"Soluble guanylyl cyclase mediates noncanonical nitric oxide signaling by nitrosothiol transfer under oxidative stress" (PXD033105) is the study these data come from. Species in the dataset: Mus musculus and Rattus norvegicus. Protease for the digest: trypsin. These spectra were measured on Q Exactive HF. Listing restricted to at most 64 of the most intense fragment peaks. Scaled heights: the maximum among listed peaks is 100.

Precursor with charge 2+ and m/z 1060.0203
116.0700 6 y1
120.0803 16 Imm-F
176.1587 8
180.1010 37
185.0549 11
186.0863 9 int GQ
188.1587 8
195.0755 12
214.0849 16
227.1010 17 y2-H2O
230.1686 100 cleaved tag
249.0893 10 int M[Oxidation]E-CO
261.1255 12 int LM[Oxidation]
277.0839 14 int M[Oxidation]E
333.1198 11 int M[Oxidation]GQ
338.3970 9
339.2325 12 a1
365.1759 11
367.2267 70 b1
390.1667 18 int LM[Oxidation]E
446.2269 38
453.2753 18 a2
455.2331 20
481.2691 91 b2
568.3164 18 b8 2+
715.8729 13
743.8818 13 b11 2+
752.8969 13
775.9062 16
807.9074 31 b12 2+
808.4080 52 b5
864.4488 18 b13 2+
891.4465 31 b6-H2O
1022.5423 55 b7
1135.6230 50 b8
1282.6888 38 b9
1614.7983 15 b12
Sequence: [TMT6plex]-HNPTETILFM[Oxidation]GQLM[Oxidation]EP (very strong)
Elemental formula: C90[13C]4H148N21[15N]O29S2
Precursor error: -3.2 ppm
Explained intensity: 78%
Cleavages seen: 10 of 15
Source protein: Plasminogen activator inhibitor 1 (Serpine1, P20961)
Location: 387-402
Organism: Rattus norvegicus